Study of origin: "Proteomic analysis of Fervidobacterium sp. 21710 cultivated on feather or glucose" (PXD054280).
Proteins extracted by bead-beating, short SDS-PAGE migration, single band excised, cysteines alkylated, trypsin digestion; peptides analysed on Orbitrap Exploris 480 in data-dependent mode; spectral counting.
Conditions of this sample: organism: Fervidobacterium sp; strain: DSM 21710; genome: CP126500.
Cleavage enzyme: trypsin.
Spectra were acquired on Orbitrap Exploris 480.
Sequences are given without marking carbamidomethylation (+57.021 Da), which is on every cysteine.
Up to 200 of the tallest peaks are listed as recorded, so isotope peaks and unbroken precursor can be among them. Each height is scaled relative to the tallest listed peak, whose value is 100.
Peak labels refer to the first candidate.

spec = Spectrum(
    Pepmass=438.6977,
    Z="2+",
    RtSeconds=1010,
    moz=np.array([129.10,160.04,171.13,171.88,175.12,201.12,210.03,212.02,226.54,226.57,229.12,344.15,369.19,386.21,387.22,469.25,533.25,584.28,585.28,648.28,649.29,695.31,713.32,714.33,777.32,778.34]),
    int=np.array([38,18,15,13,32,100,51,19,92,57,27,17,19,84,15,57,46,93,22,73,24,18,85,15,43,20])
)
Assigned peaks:
y1: 175.12
y3: 386.21
y4: 533.25
y5: 648.28
y6: 777.32
b2: 229.12
b3: 344.15
y3-NH3: 369.19
y4-CH4SO: 469.25
y5-CH4SO: 584.28
a2: 201.12
y3 iso1: 387.22
y5-CH4SO iso1: 585.28
y5 iso1: 649.29
Best match: VEDM(+15.99)PNR, confident
Precursor mass error: +0.1 ppm
Explained intensity: 60%
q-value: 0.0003
Observed mass: 875.381 Da